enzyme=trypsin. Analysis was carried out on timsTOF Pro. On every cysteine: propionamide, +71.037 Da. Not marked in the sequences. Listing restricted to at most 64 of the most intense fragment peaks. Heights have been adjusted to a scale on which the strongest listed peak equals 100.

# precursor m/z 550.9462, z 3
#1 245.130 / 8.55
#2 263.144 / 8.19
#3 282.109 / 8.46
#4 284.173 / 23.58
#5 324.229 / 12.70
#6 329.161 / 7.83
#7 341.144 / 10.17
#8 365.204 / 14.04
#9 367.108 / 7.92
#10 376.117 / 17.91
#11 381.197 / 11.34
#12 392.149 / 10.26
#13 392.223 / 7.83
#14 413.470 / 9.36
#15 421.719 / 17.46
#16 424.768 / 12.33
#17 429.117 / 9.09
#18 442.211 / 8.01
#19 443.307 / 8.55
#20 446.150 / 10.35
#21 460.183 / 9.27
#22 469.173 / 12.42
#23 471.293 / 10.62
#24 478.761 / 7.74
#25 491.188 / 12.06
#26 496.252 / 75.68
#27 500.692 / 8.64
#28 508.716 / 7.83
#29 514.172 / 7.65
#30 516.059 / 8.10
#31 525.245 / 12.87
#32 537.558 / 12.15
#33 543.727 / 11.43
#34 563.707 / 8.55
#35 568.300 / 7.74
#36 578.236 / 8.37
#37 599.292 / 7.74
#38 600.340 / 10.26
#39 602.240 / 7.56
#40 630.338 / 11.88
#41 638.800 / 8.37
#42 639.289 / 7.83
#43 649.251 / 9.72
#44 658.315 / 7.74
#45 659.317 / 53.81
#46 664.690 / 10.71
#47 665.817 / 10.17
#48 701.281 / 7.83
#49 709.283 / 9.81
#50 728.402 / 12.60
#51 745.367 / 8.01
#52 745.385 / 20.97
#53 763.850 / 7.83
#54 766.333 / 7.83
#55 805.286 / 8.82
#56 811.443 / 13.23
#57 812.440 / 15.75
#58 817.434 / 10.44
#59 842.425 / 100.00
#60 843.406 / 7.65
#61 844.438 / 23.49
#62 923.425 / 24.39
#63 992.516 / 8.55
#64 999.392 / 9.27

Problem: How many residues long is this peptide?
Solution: The peptide is 13 residues long.

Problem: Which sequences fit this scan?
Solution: FPLIEQTYYPN[+0.9840]HK - 90%

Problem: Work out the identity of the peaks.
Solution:
b2: 245.130
y2: 284.173
internal PLI: 324.229
b4: 471.293
y4: 496.252
b5: 600.340
y10-NH3(2+): 638.800
y5: 659.317
b6: 728.402
b7-H2O: 811.443
y7: 923.425
b8: 992.516

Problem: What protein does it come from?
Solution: Synapsin-2 (SYN2, Q92777), residues 244 to 256.

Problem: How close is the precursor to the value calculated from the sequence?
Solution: That is an error of +4.7 ppm, since the calculated m/z is 550.9436.

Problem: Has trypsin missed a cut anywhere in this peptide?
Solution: No missed sites.